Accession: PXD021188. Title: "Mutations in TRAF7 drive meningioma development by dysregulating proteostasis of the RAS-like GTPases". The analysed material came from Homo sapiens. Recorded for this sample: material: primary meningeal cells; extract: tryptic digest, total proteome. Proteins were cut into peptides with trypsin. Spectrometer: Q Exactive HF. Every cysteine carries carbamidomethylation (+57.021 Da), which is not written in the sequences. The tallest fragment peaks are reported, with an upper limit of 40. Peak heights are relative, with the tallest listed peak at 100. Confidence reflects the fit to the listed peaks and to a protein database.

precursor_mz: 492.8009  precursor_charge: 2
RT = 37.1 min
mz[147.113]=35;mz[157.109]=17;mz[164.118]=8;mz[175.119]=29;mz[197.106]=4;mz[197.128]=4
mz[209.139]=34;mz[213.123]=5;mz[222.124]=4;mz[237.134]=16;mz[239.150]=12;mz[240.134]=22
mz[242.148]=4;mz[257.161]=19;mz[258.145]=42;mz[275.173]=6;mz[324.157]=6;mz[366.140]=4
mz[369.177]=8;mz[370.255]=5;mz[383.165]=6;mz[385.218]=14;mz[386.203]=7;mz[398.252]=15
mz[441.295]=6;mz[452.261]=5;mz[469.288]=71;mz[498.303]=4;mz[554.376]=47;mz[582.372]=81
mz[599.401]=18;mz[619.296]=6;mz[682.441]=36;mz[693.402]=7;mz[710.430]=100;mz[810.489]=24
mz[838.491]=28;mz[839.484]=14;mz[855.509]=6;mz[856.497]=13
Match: RQLALQQK
Estimated confidence: 99%
Molecular formula: C42H77N15O12
Monoisotopic mass: 983.5876 Da
Share of listed intensity explained: 67%
Bond coverage: 5 of 7
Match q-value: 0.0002
Order not shown by the fragments: R1-L3
Peak assignments: 147.113 [y(1)], 242.148 [internal-QL], 257.161 [y(2)-H2O], 258.145 [y(2)-NH3], 275.173 [y(2)], 370.255 [a(3)], 385.218 [y(3)-H2O], 386.203 [y(3)-NH3], 398.252 [b(3)], 441.295 [a(4)], 452.261 [b(4)-NH3], 469.288 [b(4)], 498.303 [y(4)-H2O], 554.376 [a(5)], 582.372 [b(5)], 682.441 [a(6)], 693.402 [b(6)-NH3], 710.430 [b(6)], 838.491 [b(7)]